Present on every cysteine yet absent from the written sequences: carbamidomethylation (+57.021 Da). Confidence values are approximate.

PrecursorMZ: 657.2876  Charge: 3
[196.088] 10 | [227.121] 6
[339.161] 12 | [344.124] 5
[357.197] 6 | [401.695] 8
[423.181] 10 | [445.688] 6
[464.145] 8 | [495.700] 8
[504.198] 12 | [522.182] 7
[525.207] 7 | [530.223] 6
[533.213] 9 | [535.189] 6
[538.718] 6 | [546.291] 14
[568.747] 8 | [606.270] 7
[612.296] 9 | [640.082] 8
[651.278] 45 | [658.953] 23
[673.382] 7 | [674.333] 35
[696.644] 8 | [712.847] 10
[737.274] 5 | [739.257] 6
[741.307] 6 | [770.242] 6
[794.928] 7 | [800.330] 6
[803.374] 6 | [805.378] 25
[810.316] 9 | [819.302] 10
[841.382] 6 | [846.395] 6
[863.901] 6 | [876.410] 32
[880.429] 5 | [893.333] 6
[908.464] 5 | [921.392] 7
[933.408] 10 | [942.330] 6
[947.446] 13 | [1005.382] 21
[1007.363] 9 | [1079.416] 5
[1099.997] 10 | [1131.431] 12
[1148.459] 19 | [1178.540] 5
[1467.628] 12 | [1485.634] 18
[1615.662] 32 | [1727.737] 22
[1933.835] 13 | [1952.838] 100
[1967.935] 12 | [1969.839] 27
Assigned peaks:
- 339.161: b3-NH3
- 445.688: b8-H2O^2
- 538.718: b10-H2O^2
- 651.278: precursor-H2O^3
- 674.333: y6
- 805.378: y7
- 876.410: y8
- 921.392: y17^2
- 947.446: y9
- 1148.459: b11-NH3
- 1467.628: y14-H2O
- 1485.634: y14
- 1727.737: y16
- 1969.839: precursor
Interpretation: QNLEGDHNDAAMETEAPK 90%
Elemental formula: C79H124N24O33S
Error: -3.7 ppm
Explained intensity: 35%
Cleavages seen: 7 of 17
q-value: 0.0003
Residues whose order the peaks leave open: L3-E4, G5-D9, E13-K18

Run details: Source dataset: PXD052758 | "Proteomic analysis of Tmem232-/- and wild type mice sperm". Biological source: Mus musculus. Experimental condition: material: sperm from caudal epididymis; time: 8 weeks old; multiplexed genotypes: Tmem232 knockout and wild type. Cleaved with trypsin. Instrument for these spectra: timsTOF Pro. Processing: isotope clusters collapsed and converted to charge 1; other peaks left as measured.